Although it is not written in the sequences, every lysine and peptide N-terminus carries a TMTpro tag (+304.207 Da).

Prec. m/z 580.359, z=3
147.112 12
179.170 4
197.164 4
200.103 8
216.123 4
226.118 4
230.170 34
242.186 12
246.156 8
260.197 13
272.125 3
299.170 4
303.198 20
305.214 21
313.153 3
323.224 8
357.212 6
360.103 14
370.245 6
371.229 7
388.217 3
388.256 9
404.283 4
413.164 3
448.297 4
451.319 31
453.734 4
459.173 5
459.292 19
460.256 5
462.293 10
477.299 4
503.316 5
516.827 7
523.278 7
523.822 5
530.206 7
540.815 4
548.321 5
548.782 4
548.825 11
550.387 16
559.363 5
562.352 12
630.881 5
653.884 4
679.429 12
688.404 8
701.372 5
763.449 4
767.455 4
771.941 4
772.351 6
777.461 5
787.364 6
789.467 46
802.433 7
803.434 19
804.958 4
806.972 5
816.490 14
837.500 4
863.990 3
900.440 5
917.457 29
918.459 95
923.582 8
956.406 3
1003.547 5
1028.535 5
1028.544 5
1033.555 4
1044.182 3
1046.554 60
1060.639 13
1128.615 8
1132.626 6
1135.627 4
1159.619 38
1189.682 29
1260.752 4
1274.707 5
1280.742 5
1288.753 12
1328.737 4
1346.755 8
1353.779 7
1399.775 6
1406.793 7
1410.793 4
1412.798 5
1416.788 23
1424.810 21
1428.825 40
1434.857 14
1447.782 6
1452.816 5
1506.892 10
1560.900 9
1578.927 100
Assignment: GKEHEVK
Posterior probability: 75%
Measured neutral mass: 1738.055 Da
Explained peaks: 305.214 tag ion; 451.319 y1; 462.293 b3^2+; 550.387 y2; 679.429 y3; 816.490 y4; 923.582 b3; 1060.639 b4; 1189.682 b5; 1260.752 a6; 1288.753 b6

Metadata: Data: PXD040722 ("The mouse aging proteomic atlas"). Sample organism: Mus musculus. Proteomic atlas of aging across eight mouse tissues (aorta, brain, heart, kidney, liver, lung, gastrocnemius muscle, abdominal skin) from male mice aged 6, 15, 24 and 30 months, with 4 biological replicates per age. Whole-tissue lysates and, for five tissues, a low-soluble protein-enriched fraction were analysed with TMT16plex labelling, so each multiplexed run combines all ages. Recorded for this sample: strain: C57BL/6J; genotype: wild type; mixed in run: ages 6, 15, 24 and 30 months. Enzyme: trypsin. These spectra were measured on Orbitrap Fusion Lumos.